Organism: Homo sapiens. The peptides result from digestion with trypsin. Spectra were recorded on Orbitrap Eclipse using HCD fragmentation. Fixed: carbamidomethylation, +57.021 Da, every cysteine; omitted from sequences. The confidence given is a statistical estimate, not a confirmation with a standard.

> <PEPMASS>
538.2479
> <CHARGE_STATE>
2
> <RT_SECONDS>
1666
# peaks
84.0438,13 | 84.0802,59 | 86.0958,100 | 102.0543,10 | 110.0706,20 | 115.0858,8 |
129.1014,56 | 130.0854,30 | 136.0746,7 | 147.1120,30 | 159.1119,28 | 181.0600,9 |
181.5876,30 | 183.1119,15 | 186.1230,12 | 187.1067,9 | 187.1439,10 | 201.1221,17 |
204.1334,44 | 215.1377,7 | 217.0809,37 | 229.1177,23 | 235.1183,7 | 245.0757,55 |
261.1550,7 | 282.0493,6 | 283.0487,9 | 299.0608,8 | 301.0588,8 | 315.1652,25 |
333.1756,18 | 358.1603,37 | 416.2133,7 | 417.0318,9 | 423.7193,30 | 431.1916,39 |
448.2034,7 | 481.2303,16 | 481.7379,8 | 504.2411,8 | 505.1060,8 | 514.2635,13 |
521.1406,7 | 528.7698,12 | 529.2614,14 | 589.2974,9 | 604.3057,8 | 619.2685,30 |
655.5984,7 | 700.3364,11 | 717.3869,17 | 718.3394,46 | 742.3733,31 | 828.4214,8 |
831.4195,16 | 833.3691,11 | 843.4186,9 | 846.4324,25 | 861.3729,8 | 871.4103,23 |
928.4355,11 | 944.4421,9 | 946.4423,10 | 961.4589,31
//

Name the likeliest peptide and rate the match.
1. EDLEAVEDR - 90%

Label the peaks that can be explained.
ion	m/z
y5	589.2974
y6	718.3394
y7	831.4195
y7(2+)	416.2133
y8	946.4423
b2	245.0757
b3	358.1603
y6-H2O	700.3364
y8-H2O	928.4355
a1	102.0543
a2	217.0809
imm(E-H2O)	84.0438
imm(L/I)	86.0958
Probable co-eluting peptide: LDELRDEGK, charge 2, m/z 537.77; its peaks: y1 147.1120, y2 204.1334, b2 229.1177, y3 333.1756, y4 448.2034, y5 604.3057, y6 717.3869, b6 742.3733, y7 846.4324, b7 871.4103, y8 961.4589